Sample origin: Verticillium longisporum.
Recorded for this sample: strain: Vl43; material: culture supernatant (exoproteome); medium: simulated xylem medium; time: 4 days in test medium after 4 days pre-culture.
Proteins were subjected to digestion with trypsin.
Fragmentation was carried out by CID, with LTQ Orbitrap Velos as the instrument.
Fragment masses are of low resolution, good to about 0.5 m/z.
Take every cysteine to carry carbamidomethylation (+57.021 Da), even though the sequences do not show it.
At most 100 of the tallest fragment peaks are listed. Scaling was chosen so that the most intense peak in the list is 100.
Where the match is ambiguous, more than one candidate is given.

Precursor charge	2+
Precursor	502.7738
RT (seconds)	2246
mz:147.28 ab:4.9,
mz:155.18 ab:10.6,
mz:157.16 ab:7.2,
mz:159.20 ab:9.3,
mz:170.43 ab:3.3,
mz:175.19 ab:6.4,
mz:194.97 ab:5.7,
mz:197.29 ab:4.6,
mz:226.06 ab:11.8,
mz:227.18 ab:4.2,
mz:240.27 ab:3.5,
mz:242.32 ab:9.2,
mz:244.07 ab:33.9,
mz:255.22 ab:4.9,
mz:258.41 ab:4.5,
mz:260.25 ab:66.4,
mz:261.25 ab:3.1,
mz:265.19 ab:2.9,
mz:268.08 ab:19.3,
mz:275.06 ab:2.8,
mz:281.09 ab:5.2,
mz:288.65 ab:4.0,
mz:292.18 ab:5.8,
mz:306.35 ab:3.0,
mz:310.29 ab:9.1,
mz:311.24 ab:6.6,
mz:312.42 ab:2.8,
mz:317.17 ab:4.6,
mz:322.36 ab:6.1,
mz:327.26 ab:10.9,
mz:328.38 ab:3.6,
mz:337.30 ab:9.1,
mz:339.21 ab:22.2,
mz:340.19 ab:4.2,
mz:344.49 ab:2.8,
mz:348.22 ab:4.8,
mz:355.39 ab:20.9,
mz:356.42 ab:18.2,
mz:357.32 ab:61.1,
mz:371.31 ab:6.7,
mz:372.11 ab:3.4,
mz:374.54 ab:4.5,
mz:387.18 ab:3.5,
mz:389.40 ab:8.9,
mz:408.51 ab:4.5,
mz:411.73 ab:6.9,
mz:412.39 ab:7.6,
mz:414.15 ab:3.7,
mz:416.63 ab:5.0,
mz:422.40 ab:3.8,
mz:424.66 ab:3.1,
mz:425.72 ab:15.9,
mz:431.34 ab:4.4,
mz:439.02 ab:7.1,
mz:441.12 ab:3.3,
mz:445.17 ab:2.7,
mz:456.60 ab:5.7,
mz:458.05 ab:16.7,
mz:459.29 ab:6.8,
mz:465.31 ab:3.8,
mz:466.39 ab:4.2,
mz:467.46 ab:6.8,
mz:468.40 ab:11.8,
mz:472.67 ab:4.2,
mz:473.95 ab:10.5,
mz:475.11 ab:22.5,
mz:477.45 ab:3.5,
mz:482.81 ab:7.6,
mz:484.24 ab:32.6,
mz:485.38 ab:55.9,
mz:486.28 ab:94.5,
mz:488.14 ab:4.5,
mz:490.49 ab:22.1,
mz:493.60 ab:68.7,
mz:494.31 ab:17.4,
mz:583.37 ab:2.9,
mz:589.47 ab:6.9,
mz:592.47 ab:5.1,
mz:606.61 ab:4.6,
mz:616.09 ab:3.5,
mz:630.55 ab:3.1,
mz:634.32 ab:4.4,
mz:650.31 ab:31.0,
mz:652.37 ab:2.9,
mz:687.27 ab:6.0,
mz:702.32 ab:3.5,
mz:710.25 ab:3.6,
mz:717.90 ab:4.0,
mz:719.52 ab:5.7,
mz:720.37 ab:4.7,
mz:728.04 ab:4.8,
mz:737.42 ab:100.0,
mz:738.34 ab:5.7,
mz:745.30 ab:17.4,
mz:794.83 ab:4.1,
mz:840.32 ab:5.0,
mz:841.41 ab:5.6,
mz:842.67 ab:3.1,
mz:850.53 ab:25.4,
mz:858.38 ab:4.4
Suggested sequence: GPLSFNELK, almost certain, 99%
Mods: none
Elemental formula: C46H73N11O14
Bonds covered: 6 of 8
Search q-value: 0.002
Precursor neutral mass: 1003.533 Da
Termini: one end was not made by the enzyme
Matched peaks: y(1)+ 147.28, b(2)+ 155.18, a(3)+ 240.27, y(2)-H2O+ 242.32, y(2)+ 260.25, b(3)+ 268.08, a(4)+ 327.26, b(4)-H2O+ 337.30, b(4)+ 355.39, y(3)+ 389.40, y(7)++ 425.72, b(5)-H2O+ 484.24, precursor-H2O++ 493.60, y(5)+ 650.31, y(6)+ 737.42, y(6)+ 13C 738.34, b(7)+ 745.30, b(8)-NH3+ 841.41, y(7)+ 850.53, b(8)+ 858.38